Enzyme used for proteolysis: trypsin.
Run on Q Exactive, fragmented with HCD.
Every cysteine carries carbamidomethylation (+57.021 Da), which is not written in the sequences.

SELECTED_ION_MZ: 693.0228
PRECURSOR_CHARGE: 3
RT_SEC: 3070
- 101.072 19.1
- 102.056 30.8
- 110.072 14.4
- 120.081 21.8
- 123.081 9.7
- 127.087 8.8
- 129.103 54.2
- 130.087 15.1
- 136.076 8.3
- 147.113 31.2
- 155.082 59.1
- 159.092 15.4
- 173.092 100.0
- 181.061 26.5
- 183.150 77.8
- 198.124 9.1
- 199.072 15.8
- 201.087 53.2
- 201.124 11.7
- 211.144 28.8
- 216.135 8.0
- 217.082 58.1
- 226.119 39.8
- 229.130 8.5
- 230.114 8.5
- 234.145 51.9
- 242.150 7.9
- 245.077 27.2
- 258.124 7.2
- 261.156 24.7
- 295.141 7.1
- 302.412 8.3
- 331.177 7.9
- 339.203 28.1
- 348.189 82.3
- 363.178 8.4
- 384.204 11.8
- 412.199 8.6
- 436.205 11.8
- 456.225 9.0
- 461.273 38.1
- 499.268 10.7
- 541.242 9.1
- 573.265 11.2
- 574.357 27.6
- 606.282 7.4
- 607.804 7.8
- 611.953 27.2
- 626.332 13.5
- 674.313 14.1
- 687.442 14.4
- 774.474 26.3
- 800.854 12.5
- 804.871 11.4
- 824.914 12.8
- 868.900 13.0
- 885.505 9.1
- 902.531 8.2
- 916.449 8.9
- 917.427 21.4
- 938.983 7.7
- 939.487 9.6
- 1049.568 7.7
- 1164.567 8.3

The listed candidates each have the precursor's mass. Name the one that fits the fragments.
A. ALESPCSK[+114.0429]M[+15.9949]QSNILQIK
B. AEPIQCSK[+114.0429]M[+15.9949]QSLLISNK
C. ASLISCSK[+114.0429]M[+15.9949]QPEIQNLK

B, AEPIQCSK[+114.0429]M[+15.9949]QSLLISNK.

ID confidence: 0.99
Fragment annotation: 147.113 -> y1 +K, 261.156 -> y2 +N, 348.189 -> y3 +S, 461.273 -> y4 +I, 574.357 -> y5 +L, 687.442 -> y6 +L, 774.474 -> y7 +S, 902.531 -> y8 +Q, 1049.568 -> y9 +M[+15.9949], 938.983 -> y15++, 626.332 -> y15+++, 201.087 -> b2 +AE, 129.103 -> y1-H2O, 130.087 -> y1-NH3, 885.505 -> y8-NH3, 824.914 -> y13-H2O++, 173.092 -> a2, 339.203 -> internal PIQ, 101.072 -> imm Q, 102.056 -> imm E, 939.487 -> y15++ M+1